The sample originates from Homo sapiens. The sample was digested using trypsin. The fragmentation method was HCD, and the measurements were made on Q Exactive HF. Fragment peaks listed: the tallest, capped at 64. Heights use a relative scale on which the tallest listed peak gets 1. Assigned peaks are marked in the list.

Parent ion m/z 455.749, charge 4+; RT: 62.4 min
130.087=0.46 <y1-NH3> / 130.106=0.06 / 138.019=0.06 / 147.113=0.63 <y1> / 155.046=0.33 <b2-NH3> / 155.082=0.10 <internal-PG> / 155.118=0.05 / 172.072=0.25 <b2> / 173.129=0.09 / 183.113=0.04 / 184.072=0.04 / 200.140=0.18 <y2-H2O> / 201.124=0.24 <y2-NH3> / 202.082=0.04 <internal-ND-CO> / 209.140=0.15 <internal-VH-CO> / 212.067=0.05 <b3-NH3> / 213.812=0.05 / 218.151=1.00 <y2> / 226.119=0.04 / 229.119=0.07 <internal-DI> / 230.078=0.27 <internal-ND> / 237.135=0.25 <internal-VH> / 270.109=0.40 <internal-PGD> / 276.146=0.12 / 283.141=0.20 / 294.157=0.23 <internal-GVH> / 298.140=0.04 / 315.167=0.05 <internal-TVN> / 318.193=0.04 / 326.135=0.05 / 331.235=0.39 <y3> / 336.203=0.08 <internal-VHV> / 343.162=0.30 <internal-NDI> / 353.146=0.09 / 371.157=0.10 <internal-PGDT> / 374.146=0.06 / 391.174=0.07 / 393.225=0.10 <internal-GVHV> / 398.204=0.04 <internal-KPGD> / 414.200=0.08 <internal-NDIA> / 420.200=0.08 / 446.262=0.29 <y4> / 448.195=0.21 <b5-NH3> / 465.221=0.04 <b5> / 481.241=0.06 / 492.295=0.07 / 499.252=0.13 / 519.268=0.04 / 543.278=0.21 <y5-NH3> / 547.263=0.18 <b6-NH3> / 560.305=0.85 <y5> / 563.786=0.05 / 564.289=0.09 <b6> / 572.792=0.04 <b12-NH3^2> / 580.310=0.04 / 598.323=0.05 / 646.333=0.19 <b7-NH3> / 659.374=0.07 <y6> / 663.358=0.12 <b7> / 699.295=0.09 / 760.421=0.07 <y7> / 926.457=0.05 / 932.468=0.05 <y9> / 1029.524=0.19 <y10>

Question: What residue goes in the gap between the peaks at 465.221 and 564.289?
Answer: Between the peaks lies a gap of 99.068, matching valine (V), for which the residue mass is 99.068.

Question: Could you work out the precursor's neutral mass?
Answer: Take the m/z, subtract 1.00728, multiply what remains by 4, and you get 1818.967 Da.

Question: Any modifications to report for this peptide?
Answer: Modifications to report: none.

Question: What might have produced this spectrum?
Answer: GNGVHVVKPGDTVNDIAK
Certainty: firm, 99%

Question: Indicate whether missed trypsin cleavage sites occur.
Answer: None were missed.

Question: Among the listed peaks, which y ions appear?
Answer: y1, y2, y3, y4, y5, y6, y7, y9 and y10.